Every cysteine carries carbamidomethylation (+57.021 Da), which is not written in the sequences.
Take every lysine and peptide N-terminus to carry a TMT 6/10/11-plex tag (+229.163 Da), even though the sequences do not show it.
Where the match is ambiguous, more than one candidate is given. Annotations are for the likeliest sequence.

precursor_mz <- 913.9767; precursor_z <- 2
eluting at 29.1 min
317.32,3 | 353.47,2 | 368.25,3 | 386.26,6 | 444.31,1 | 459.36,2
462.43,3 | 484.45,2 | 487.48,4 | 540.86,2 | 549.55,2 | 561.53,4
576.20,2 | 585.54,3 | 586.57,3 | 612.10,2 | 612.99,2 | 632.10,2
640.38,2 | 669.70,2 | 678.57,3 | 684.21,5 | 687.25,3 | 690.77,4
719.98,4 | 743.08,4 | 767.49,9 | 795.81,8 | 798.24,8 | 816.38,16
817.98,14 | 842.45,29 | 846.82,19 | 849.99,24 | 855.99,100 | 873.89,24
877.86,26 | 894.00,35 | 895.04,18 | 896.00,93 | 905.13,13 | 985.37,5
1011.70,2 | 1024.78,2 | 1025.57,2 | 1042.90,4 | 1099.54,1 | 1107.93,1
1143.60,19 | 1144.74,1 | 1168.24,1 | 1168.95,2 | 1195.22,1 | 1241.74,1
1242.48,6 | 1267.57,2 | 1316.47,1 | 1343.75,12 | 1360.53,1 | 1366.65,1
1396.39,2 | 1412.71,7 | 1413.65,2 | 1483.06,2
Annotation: {"y8": 842.45, "y11": 1143.60, "y13": 1343.75, "b1": 317.32, "b4": 684.21, "b7": 985.37, "y12-18(2+)": 612.99, "y14-98": 1412.71, "b2-98": 386.26, "b5-98": 687.25, "b6-98": 816.38, "b11-98": 1267.57, "b12-98": 1366.65, "precursor-18(2+)": 905.13, "y11+i": 1144.74, "y14-98+i": 1413.65}
Interpretation: SS[+79.9663]TVTEAPIAVVTSR
Confidence: high, 90%
Other possibilities: S[+79.9663]STVTEAPIAVVTSR, very low, 5%
Chemical formula: C72[13C]4H133N19[15N]O29P
Precursor error: -0.1 ppm
Neutral mass: 1825.939 Da

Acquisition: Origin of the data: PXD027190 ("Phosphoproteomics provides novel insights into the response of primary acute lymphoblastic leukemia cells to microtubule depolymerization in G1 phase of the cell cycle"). The material is from Homo sapiens. The sample: strain: ALL-5 primary acute lymphoblastic leukemia cells; material: cells (G1 phase, elutriated); health: acute lymphoblastic leukemia; medium: Iscove's Modified Dulbecco's Medium with supplements; extract: phosphopeptide enriched (TiO2 and Fe-NTA). The proteins underwent trypsin digestion. The experiment used Orbitrap Fusion Lumos as its mass spectrometer. Fragment m/z values are accurate only to about 0.5.